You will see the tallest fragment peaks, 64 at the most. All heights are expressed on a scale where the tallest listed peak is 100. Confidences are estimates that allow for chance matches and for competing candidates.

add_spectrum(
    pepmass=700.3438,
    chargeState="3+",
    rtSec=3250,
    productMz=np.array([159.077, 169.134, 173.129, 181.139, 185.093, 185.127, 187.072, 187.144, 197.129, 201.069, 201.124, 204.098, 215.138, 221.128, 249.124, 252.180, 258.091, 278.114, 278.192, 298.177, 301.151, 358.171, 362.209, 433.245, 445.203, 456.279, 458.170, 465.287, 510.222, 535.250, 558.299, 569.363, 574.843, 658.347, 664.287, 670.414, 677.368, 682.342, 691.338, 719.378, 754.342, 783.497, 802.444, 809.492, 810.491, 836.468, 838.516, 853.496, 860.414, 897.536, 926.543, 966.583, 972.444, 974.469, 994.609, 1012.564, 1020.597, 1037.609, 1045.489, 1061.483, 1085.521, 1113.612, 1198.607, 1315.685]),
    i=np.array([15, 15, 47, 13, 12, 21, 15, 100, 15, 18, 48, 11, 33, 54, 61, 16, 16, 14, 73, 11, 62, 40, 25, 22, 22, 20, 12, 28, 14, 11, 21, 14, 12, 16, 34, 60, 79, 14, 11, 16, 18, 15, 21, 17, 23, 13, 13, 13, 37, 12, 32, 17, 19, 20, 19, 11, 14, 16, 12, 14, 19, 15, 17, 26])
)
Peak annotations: y5 at 535.25, y6 at 664.29, y8 at 860.41, y9 at 974.47, y10 at 1045.49, b5 at 458.17
Candidate peptides:
1) [Gln->pyro-Glu]-QMSGAQIK[GG]IANPVEGSTDR (confidence 90%)
PTMs: cyclisation to pyroglutamate on the N-terminus and a diglycine remnant of ubiquitin on K8 | Elemental formula: C86H143N27O32S | Error: -0.8 ppm | Explained intensity: 8% | Bonds covered: 6 of 18 | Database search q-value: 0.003 | Protein: Poly(rC)-binding protein 2 (PCBP2, Q15366)

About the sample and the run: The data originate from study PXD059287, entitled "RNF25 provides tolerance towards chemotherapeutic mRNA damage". The biological source of the sample is Homo sapiens. Experimental condition: strain: HAP1; material: cells; dose: 5 µM; time: 4 hours; extract: diGly (ubiquitin remnant) peptide enrichment. The digestion used trypsin. Peptides were fragmented with HCD and the spectra were recorded on Q Exactive Plus.